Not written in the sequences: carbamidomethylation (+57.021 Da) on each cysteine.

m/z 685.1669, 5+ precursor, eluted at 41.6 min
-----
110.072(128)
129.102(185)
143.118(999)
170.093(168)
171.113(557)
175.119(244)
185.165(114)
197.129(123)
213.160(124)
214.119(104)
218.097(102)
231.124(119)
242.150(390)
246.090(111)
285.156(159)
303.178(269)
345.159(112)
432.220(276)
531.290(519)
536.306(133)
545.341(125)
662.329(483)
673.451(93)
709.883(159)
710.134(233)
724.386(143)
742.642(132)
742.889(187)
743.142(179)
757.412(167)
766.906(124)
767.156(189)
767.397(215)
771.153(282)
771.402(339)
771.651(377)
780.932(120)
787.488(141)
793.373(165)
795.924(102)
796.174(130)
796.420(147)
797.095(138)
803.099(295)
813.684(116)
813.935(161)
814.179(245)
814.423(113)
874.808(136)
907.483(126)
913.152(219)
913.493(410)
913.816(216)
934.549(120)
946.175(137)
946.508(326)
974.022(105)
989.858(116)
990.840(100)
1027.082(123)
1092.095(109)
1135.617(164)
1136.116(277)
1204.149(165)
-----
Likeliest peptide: GLAVNMVDSKHSMNILNRIQEHFNKKIER
Probability: 0.99
Modifications: none
Molecular formula: C147H245N47O43S2
Cleavages seen: 14 of 28
Peak identities:
143.12	a2
171.11	b2
913.49	y22+++ isotope
242.15	b3
946.51	y23+++ isotope
803.10	y19+++
1136.12	y18++ isotope
175.12	y1
913.15	y22+++
757.41	y18+++
1204.15	y19++
1135.62	y18++
285.16	internal AVN
787.49	y6
946.18	y23+++
874.81	y21+++
536.31	y8++
110.07	H immonium
545.34	y4
934.55	y7
989.86	y24+++
345.16	internal VNM
1092.10	y17++

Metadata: Sample origin: Homo sapiens. The peptides come from proteins digested with trypsin. Fragmentation | HCD.